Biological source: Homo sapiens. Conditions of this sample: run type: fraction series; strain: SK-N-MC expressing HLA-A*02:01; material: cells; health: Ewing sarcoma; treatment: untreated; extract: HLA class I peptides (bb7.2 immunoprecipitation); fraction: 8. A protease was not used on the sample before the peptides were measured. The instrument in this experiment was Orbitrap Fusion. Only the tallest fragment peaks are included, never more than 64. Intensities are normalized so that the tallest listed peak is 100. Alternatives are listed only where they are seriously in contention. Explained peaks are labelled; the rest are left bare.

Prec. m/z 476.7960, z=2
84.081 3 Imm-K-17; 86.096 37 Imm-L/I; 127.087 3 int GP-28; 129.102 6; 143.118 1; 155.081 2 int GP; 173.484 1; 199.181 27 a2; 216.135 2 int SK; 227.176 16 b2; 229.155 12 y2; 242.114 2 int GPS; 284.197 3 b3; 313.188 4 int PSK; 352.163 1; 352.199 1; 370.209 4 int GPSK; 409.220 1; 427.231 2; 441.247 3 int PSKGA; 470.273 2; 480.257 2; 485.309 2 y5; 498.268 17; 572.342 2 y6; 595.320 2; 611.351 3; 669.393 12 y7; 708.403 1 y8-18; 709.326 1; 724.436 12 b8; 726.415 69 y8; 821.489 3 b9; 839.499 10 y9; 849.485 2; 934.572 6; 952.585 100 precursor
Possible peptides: {"LLGPSKGAPL": 0.99}
Modified residues: none; Elemental formula: C44H77N11O12; Monoisotopic mass: 951.5753 Da; Error: +2.2 ppm; Explained intensity: 87%; Backbone bonds with an ion: 7 of 9; Taxon: Homo sapiens; Order not fixed by the main ion series: K6-A8